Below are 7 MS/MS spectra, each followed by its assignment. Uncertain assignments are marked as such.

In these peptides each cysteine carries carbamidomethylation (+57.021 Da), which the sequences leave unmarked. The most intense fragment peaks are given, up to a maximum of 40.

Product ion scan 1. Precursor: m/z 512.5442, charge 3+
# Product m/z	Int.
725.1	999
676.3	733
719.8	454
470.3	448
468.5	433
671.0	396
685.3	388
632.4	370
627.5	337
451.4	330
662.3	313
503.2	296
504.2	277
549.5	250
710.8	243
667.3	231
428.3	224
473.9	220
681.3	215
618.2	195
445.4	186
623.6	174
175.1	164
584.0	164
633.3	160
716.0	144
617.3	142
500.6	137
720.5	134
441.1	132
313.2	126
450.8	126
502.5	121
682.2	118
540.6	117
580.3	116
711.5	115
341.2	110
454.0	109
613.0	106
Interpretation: no reliable match

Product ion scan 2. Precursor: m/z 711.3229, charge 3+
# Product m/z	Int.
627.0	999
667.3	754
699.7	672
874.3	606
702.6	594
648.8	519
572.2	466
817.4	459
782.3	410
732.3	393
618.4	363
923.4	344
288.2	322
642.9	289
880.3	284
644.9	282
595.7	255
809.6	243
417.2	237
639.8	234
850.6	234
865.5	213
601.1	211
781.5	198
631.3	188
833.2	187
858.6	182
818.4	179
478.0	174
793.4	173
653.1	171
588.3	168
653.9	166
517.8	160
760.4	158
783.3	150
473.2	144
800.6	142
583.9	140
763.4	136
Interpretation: RS(+79.97)CSVPLPSNHGEVDELR
ID confidence: 55%
Also possible: RSCS(+79.97)VPLPSNHGEVDELR, 45%
The peaks do not settle the modification site.
Marked peaks, taking the likeliest candidate:
288.2  y2
417.2  y3
473.2  b4-H3PO4
478.0  y8 2+
572.2  b5-H3PO4
627.0  y11 2+
631.3  y5
702.6  b13-H3PO4 2+
732.3  y13 2+
760.4  y6
781.5  y14 2+
782.3  b7-H3PO4
783.3  b7-H3PO4 13C
809.6  b15-H3PO4 2+
817.4  y7
818.4  y7 13C
858.6  b15 2+
880.3  b7

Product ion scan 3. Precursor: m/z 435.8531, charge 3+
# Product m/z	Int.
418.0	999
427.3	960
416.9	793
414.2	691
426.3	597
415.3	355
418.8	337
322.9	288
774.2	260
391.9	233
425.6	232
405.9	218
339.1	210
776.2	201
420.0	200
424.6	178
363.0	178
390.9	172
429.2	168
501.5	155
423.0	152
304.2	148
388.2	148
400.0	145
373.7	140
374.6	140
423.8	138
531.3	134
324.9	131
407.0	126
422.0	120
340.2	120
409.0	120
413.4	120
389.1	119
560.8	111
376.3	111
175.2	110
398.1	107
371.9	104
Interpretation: SRQCENIY(+79.97)R
ID confidence: 98%
Calculated mass: 1304.5333 Da
Bond coverage: 4 of 8
Marked peaks:
175.2  y1
418.0  y2
418.8  y2 13C
531.3  y3
774.2  y5

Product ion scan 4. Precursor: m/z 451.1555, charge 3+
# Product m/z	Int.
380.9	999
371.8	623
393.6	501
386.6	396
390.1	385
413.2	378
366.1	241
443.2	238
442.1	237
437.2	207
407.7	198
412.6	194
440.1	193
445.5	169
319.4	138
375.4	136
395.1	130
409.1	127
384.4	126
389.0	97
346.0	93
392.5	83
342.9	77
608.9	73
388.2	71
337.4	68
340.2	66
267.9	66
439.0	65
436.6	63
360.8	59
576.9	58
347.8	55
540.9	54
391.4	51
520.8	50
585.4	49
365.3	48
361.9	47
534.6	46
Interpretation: unidentified

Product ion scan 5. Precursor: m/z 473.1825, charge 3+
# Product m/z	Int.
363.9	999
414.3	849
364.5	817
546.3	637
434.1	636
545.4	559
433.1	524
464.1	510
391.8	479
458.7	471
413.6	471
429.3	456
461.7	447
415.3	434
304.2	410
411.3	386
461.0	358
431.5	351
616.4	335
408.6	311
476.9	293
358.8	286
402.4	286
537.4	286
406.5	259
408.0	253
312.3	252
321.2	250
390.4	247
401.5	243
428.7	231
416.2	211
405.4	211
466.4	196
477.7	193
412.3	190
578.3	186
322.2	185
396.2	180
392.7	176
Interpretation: ILTS(+79.97)GEEM(+15.99)FS(+79.97)K
ID confidence: 55%
Also possible: ILT(+79.97)SGEEM(+15.99)FS(+79.97)K, 35%
The peaks do not settle the modification site.
Marked peaks, taking the likeliest candidate:
434.1  y6 2+

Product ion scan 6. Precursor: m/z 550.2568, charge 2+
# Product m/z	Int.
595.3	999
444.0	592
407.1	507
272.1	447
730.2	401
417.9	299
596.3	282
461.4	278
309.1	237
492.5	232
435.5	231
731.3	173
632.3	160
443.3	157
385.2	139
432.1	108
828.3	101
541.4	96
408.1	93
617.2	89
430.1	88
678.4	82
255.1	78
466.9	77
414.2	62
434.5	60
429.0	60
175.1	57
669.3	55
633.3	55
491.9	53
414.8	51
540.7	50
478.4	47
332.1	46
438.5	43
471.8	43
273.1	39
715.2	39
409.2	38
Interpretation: RNM(+15.99)SDAHPR
ID confidence: 95%
Calculated mass: 1098.4989 Da
Bond coverage: 4 of 8
Marked peaks:
175.1  y1
255.1  y2-NH3
272.1  y2
417.9  b3
541.4  precursor-H2O 2+
595.3  y5
596.3  y5 13C
828.3  b7

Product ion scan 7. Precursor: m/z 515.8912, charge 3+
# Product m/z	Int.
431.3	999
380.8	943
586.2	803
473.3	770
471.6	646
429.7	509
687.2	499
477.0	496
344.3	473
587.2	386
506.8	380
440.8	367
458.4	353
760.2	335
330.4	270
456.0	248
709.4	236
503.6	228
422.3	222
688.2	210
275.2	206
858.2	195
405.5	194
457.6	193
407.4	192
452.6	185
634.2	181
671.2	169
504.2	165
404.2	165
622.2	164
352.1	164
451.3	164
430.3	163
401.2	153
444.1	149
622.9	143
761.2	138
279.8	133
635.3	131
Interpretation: DGKESST(+79.97)NLCQVK
ID confidence: 45%
Also possible: DGKES(+79.97)STNLCQVK, 40%; DGKESS(+79.97)TNLCQVK, 15%
The peaks do not settle the modification site.
Marked peaks, taking the likeliest candidate:
344.3  b7-H3PO4 2+
401.2  b8-H3PO4 2+
430.3  b4
457.6  b9-H3PO4 2+
471.6  y7 2+
506.8  b9 2+
687.2  y11 2+

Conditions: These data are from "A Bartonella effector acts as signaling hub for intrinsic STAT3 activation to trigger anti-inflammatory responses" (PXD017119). Organism of origin: Mus musculus. MS used: LTQ Orbitrap Elite. The fragment scans are low resolution (about ±0.5 m/z).